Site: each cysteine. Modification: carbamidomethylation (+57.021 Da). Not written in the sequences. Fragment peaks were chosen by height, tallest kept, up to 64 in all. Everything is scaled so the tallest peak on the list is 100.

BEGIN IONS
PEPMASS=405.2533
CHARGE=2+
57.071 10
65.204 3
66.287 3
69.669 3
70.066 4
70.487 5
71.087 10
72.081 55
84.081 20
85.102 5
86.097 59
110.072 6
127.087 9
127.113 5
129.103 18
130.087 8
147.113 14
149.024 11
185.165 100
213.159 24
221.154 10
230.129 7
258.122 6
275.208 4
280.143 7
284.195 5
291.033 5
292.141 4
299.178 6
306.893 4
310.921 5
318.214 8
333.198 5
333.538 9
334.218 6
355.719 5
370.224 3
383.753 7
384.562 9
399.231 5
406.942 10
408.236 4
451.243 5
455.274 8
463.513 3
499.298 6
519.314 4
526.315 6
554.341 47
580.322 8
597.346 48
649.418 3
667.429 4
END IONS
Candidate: VIAAHK[Carbamyl]K
Confidence in the match: 0.90
Mods: carbamylation on K6
Error: +0.2 ppm
Share of listed intensity explained: 63%
Cleavages seen: 6 of 6
Observed mass: 808.492 Da
Residues whose order the peaks leave open: none
Annotation: a2 185.17, Imm-L/I 86.10, Imm-V 72.08, y5 597.35, b2 213.16, Imm-K-NH3 84.08, y1-H2O 129.10, y1 147.11, y3 455.27, y5-NH3 580.32, y1-NH3 130.09, y2 318.21, int. AAH 280.14, y5^2 299.18, y4 526.32, Imm-H 110.07, int. AAHK[Carbamyl] 451.24, b3 284.20, y6^2 355.72

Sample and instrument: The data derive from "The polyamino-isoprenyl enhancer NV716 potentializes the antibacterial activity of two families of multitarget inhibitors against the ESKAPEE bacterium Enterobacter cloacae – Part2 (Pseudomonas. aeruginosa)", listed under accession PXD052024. Material from Pseudomonas aeruginosa BWHPSA046 was analysed. Conditions of this sample: strain: PAO1; material: total cell lysate; extract: streptavidin enrichment of desthiobiotin-clicked proteins. The protein sample was treated with trypsin for digestion. MS instrument: Q Exactive Plus. Fragment peaks have been charge-reduced to 1+ wherever their charge could be determined.